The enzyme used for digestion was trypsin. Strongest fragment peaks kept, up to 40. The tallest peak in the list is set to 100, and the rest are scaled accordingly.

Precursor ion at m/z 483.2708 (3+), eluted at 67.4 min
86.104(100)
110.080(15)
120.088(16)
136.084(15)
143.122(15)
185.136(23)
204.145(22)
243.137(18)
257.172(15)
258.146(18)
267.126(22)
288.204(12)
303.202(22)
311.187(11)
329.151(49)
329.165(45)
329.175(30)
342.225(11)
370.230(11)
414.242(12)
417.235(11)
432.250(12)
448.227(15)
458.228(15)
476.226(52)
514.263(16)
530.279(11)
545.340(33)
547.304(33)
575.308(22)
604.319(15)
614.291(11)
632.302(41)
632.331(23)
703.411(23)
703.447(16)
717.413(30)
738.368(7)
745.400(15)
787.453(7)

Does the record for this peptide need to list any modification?
No modifications to list.

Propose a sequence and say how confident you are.
RGDFVGISALEVGK 0.99

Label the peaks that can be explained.
b(4) = 476.226, b(3) = 329.151, b(6) = 632.302, y(5) = 545.340, a(5) = 547.304, a(7) = 717.413, y(7) = 703.411, y(3) = 303.202, b(5) = 575.308, internal GIS = 258.146, a(4) = 448.227, b(4)-H2O = 458.228, a(6) = 604.319, b(7) = 745.400, y(4) = 432.250, y(4)-H2O = 414.242, b(6)-H2O = 614.291

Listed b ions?
b3, b4, b5, b6 and b7.

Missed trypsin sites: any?
1 (after R1).

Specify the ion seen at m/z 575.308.
m/z 575.308, ion b(5), the first 5 residues (RGDFV), charge 1+.